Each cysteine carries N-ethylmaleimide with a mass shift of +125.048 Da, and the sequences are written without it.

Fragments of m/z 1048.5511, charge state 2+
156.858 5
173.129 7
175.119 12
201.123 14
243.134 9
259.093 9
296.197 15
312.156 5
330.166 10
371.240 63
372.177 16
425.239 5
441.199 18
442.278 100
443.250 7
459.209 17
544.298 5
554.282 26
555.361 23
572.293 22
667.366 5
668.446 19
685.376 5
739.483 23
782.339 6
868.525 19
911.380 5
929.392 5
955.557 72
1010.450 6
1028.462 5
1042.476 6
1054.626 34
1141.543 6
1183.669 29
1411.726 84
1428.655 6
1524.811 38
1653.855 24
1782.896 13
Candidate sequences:
1) ISIEELCEVSEALIAPVR, probability 99%
Formula: C92H154N22O31S | Cleavages seen: 15 of 17 | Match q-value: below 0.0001 | Protein: E3 ubiquitin-protein ligase hyd (hyd, P51592) | Location: 1528-1545 | Measured neutral mass: 2095.088 Da
Peak annotations: [(442.278, "y4"), (1411.726, "y12"), (955.557, "y9"), (371.240, "y3"), (1524.811, "y13"), (1054.626, "y10"), (1183.669, "y11"), (554.282, "b5-H2O"), (1653.855, "y14"), (739.483, "y7"), (555.361, "y5"), (572.293, "b5"), (668.446, "y6"), (868.525, "y8"), (459.209, "int(SIEE)"), (372.177, "int(IEE)"), (296.197, "b3-H2O"), (201.123, "b2"), (1782.896, "y15"), (175.119, "y1"), (330.166, "int(SIE)"), (243.134, "int(IE)"), (259.093, "int(EE)"), (443.250, "b4"), (173.129, "a2"), (1428.655, "b12"), (1141.543, "b9"), (1042.476, "b8"), (685.376, "b6"), (544.298, "a5"), (667.366, "b6-H2O"), (425.239, "b4-H2O"), (312.156, "int(SIE-H2O)")]

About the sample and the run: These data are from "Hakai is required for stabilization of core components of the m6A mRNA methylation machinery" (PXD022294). Organism: Drosophila melanogaster. Recorded for this sample: strain: S2R+; material: cells; genotype: control knockdown (lacZ dsRNA). Protease used: trypsin. The peptide ions were fragmented by HCD; the mass spectrometer was Q Exactive Plus.